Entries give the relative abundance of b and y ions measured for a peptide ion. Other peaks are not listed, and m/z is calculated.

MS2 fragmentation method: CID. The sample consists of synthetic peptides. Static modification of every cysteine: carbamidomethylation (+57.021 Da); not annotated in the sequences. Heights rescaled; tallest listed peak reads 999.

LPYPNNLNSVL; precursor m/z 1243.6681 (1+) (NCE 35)
(471.260,12) "b4"
(545.329,12) "y5"
(585.303,84) "b5"
(659.372,48) "y6"
(699.346,253) "b6"
(812.430,132) "b7"
(870.468,806) "y8"
(926.473,180) "b8"
(1013.505,205) "b9"
(1033.531,349) "y9"
(1112.573,999) "b10"
(1130.584,205) "y10"

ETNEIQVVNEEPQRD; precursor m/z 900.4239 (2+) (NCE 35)
(290.146,30) "y2"
(345.140,10) "b3"
(418.204,20) "y3"
(474.183,50) "b4"
(515.257,999) "y4"
(587.267,110) "b5"
(644.300,509) "y5"
(663.836,10) "y11^2"
(715.326,80) "b6"
(773.342,230) "y6"
(785.379,90) "y13^2"
(814.394,220) "b7"
(833.905,360) "b14^2"
(835.903,50) "y14^2"
(887.385,490) "y7"

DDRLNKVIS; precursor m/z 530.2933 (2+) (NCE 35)
(219.134,80) "y2"
(371.696,30) "b6^2"
(387.162,20) "b3"
(415.266,170) "y7^2"
(421.230,260) "b7^2"
(446.297,20) "y4"
(472.780,280) "y8^2"
(477.772,999) "b8^2"
(500.246,30) "b4"
(614.289,110) "b5"
(742.384,170) "b6"
(841.453,190) "b7"

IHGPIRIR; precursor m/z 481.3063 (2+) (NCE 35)
(175.119,218) "y1"
(251.150,538) "b2"
(288.203,64) "y2"
(308.172,154) "b3"
(327.724,38) "y5^2"
(337.708,26) "b6^2"
(356.235,448) "y6^2"
(394.250,26) "b7^2"
(405.224,13) "b4"
(424.764,999) "y7^2"
(444.304,51) "y3"
(518.309,26) "b5"
(557.388,26) "y4"
(654.441,154) "y5"
(674.410,128) "b6"
(711.462,704) "y6"
(787.494,218) "b7"
(848.521,13) "y7"

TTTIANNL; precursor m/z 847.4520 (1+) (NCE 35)
(246.145,48) "y2"
(304.150,32) "b3"
(360.188,222) "y3"
(417.234,190) "b4"
(431.225,856) "y4"
(488.271,349) "b5"
(544.309,476) "y5"
(602.314,460) "b6"
(645.357,888) "y6"
(716.357,999) "b7"

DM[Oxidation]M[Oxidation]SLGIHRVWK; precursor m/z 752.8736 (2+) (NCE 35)
(263.070,19) "b2"
(333.192,94) "y2"
(410.105,19) "b3"
(432.261,57) "y3"
(459.196,19) "b8^2"
(497.137,19) "b4"
(504.809,132) "y8^2"
(537.247,94) "b9^2"
(548.325,38) "y9^2"
(586.781,132) "b10^2"
(588.362,132) "y4"
(610.221,38) "b5"
(621.842,132) "y10^2"
(667.243,75) "b6"
(679.821,434) "b11^2"
(695.360,999) "y11^2"
(725.421,264) "y5"
(780.327,38) "b7"
(838.505,57) "y6"
(895.526,170) "y7"
(917.386,57) "b8"
(1008.610,57) "y8"
(1073.487,38) "b9"
(1095.642,38) "y9"
(1172.555,94) "b10"
(1358.634,75) "b11"

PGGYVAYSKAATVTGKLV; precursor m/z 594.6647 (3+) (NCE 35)
(231.170,154) "y2"
(375.166,231) "b4"
(416.287,154) "y4"
(474.235,384) "b5"
(494.314,154) "y10^2"
(497.753,154) "b10^2"
(517.334,461) "y5"
(533.272,231) "b11^2"
(537.830,154) "y11^2"
(545.272,692) "b6"
(583.796,307) "b12^2"
(616.403,231) "y6"
(619.361,307) "y12^2"
(633.330,77) "b13^2"
(654.880,307) "y13^2"
(683.854,154) "b14^2"
(704.414,538) "y14^2"
(708.335,384) "b7"
(712.364,154) "b15^2"
(717.451,384) "y7"
(776.412,999) "b16^2"
(785.946,154) "y15^2"
(788.488,154) "y8"
(795.367,154) "b8"
(814.456,384) "y16^2"
(832.954,538) "b17^2"
(842.967,384) "y17^2"
(859.525,154) "y9"
(923.462,77) "b9"

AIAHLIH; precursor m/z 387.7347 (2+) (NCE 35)
(156.077,430) "y1"
(185.128,280) "b2"
(197.116,60) "b4^2"
(256.166,80) "b3"
(260.156,110) "y4^2"
(269.161,80) "y2"
(295.674,999) "y5^2"
(310.200,30) "b6^2"
(352.216,200) "y6^2"
(382.245,220) "y3"
(393.224,10) "b4"
(506.309,120) "b5"
(519.304,250) "y4"
(590.341,999) "y5"
(619.393,340) "b6"

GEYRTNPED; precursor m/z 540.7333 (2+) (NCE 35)
(187.071,20) "b2"
(360.140,350) "y3"
(361.167,50) "b6^2"
(409.693,100) "b7^2"
(447.701,20) "y7^2"
(474.183,999) "y4"
(506.236,40) "b4"
(512.223,10) "y8^2"
(575.231,20) "y5"
(607.283,30) "b5"
(721.326,450) "b6"
(731.332,20) "y6"
(894.395,40) "y7"
(947.422,20) "b8"

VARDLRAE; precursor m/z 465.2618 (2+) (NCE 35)
(148.060,20) "y1"
(171.113,20) "b2"
(219.098,30) "y2"
(327.214,50) "b3"
(356.217,260) "b6^2"
(375.199,30) "y3"
(380.209,30) "y6^2"
(391.735,100) "b7^2"
(415.728,30) "y7^2"
(442.241,999) "b4"
(488.283,949) "y4"
(555.325,30) "b5"
(603.310,100) "y5"

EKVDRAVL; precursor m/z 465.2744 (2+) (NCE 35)
(231.170,83) "y2"
(258.145,55) "b2"
(357.213,139) "b3"
(399.727,611) "b7^2"
(400.753,444) "y7^2"
(458.309,222) "y4"
(472.240,28) "b4"
(573.336,444) "y5"
(672.404,999) "y6"
(699.378,55) "b6"
(798.447,111) "b7"